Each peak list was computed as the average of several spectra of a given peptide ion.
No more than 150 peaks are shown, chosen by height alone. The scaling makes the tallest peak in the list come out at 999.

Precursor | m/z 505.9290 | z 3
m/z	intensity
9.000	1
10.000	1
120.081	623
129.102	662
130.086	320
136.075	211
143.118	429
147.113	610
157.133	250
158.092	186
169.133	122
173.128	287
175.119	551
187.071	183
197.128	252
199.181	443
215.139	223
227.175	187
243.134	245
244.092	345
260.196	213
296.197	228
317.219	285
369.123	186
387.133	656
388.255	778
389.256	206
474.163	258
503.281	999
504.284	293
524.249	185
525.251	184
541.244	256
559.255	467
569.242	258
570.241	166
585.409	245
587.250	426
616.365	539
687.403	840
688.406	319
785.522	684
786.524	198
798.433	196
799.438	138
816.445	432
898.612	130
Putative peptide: C(pyrocam)KDSILEAIDAGIK, 0.99
Modifications: cyclised carbamidomethylation on C1; Theoretical neutral mass: 1514.7650 Da
Assignments:
  503.281 y5
  687.403 y7
  388.255 y4
  129.102 y1-H2O
  387.133 b3
  147.113 y1
  616.365 y6
  559.255 a5
  199.181 internal-IL-CO
  816.445 y8
  587.250 b5
  244.092 internal-DAG
  130.086 y1-NH3
  688.406 y7 M+1
  504.284 y5 M+1
  317.219 y3
  569.242 b5-H2O
  474.163 b4
  243.134 internal-LE
  215.139 internal-LE-CO
  260.196 y2
  389.256 y4 M+1
  798.433 y8-H2O
  227.175 internal-IL
  369.123 b3-H2O
  187.071 internal-DA
  570.241 b5-H2O M+1
  799.438 y8-H2O M+1

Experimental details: In terms of species, the sample is from Escherichia coli. Dissociation method: HCD.